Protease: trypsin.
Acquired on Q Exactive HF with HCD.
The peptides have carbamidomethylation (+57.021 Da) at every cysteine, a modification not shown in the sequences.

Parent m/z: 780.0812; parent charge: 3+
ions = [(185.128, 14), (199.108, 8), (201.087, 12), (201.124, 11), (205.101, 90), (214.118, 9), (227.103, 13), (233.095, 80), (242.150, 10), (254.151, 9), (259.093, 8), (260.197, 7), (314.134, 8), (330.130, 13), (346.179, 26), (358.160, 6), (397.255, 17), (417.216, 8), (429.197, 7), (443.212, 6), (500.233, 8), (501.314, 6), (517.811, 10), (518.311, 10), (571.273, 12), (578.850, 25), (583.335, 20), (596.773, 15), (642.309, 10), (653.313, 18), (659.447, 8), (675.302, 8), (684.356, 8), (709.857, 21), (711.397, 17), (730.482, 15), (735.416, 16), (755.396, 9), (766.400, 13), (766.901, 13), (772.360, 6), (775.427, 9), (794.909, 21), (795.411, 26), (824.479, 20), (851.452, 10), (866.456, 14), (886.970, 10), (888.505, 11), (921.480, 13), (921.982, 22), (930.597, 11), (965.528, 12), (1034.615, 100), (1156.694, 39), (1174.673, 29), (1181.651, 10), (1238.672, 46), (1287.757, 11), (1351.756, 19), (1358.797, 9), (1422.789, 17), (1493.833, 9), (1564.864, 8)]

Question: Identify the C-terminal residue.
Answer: K = lysine.

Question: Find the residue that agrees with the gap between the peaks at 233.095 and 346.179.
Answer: The gap equals 113.084 and corresponds to leucine or isoleucine (L/I), which has a residue mass of 113.084.

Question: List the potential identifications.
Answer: TMLAEEVAAALGM[Oxidation]PLLQWHIK
Match confidence: almost certain

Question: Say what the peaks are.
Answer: internal LA at 185.13; internal AE at 201.09; a2 at 205.10; internal AAA at 214.12; b2 at 233.10; internal LQ at 242.15; internal EE at 259.09; y2 at 260.20; internal AEE at 330.13; b3 at 346.18; internal EEV at 358.16; y3 at 397.26; b4 at 417.22; internal AEEV at 429.20; internal LAEE at 443.21; y8^2+ at 517.81; y8^2+ isotope at 518.31; y4 at 583.34; b6 at 675.30; y5 at 711.40; internal PLLQWH at 775.43; y6 at 824.48; y8 at 1034.62; y10-CH4SO at 1174.67; y9 at 1181.65; y10 at 1238.67; y11-CH4SO at 1287.76; y11 at 1351.76; y12-CH4SO at 1358.80; y12 at 1422.79; y13 at 1493.83; y14 at 1564.86

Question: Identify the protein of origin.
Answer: MoxR family ATPase (H16_A1118, Q0KCL2), residues 56 to 76.